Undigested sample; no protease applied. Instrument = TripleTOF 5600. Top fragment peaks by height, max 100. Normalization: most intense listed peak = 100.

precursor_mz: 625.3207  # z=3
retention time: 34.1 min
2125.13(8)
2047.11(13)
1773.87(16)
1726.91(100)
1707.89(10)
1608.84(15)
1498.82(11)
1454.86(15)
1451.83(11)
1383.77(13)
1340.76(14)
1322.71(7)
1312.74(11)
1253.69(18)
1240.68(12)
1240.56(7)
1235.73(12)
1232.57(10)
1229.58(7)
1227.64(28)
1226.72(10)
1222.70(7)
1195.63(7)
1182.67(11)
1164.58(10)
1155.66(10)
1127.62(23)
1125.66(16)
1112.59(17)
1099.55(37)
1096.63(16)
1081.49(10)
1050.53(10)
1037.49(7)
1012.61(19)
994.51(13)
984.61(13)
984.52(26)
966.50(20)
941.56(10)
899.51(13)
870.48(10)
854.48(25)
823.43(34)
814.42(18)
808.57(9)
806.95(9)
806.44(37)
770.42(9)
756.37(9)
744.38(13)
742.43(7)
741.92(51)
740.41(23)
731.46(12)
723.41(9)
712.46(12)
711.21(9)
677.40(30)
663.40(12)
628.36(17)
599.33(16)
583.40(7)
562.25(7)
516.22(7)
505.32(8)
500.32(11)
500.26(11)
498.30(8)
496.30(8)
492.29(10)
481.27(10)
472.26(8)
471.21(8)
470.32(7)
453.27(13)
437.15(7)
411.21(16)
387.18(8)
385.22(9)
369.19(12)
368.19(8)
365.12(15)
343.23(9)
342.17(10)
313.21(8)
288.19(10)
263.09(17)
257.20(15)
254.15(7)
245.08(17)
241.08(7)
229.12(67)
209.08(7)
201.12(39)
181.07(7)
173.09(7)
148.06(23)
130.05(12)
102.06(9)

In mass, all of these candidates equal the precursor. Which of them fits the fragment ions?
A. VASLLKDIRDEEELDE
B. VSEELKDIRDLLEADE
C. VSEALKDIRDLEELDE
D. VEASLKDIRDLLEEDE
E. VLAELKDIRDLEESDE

D, i.e. VEASLKDIRDLLEEDE.

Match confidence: confident
Peak annotations:
102.06	immonium E
130.05	y1-18
148.06	y1
229.12	b2
245.08	y2-18
263.09	y2
369.19	b4-18
385.22	int. DIR
387.18	b4
498.30	int. IRDL
500.26	b5
628.36	b6
677.40	b12^2
741.92	b13^2
744.38	y12^2
806.44	b14^2
814.42	y14-18^2
823.43	y14^2
1012.61	b9
1127.62	b10
1222.70	b11-18
1229.58	y10-17
1240.68	b11
1726.91	b15